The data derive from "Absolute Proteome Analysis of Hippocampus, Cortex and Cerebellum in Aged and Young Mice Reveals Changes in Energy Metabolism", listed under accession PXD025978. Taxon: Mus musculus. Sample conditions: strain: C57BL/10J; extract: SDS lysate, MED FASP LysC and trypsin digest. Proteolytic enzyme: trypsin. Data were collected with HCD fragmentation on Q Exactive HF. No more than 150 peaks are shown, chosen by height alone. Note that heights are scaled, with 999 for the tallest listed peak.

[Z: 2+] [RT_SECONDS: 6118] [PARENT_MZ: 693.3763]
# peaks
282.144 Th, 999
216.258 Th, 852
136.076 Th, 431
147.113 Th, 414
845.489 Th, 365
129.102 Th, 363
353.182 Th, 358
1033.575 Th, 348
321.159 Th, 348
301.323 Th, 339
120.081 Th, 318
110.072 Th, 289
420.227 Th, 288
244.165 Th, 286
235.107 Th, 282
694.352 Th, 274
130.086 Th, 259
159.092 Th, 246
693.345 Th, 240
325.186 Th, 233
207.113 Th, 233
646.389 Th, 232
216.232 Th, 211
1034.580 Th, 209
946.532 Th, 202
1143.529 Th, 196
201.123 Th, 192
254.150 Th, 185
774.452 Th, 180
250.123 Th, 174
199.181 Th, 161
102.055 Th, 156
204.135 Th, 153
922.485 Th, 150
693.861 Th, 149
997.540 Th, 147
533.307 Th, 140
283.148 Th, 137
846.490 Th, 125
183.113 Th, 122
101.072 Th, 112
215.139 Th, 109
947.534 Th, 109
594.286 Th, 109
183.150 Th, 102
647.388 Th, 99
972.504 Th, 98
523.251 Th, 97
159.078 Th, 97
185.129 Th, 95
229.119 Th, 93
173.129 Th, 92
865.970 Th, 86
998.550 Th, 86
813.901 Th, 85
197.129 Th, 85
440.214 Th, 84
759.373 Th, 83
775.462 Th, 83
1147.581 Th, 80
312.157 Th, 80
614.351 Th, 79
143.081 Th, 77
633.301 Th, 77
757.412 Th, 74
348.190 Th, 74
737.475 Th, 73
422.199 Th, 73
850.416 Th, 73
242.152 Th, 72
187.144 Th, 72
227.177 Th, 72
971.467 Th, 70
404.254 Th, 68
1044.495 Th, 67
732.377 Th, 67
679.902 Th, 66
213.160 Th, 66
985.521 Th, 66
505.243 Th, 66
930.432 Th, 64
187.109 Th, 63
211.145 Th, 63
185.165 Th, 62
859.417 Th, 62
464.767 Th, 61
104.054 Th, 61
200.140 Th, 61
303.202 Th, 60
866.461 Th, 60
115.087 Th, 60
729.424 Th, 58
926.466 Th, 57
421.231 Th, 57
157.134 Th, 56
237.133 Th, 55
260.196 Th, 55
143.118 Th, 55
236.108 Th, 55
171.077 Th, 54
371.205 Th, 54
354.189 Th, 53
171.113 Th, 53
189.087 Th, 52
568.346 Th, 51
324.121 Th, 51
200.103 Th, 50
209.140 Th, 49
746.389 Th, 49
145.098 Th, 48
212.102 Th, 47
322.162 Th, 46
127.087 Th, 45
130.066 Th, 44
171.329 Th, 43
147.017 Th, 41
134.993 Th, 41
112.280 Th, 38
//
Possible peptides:
1) [Gln->pyro-Glu]-QVAASTAQLLVACK - confident
Modified residues: cyclisation to pyroglutamate on the N-terminus
Theoretical neutral mass: 1384.7384 Da
Error: -0.3 ppm
Matched intensity: 41%
Neutral mass: 1384.738 Da
What each peak is: b3 = 282.144 | y1 = 147.113 | y8 = 845.489 | y1-H2O = 129.102 | b4 = 353.182 | y10 = 1033.575 | y3 = 321.159 | y4 = 420.227 | y1-NH3 = 130.086 | a4 = 325.186 | y6 = 646.389 | y10 iso1 = 1034.580 | y9 = 946.532 | a3 = 254.150 | y7 = 774.452 | y2 = 250.123 | y5 = 533.307 | b3 iso1 = 283.148 | y8 iso1 = 846.490 | a2 = 183.113 | imm. Q = 101.072 | y9 iso1 = 947.534 | b7-H2O = 594.286 | y6 iso1 = 647.388 | b6-H2O = 523.251 | b5 = 440.214 | y7 iso1 = 775.462 | b5-H2O = 422.199 | y9-H2O++ = 464.767 | y4 iso1 = 421.231 | b4 iso1 = 354.189 | y3 iso1 = 322.162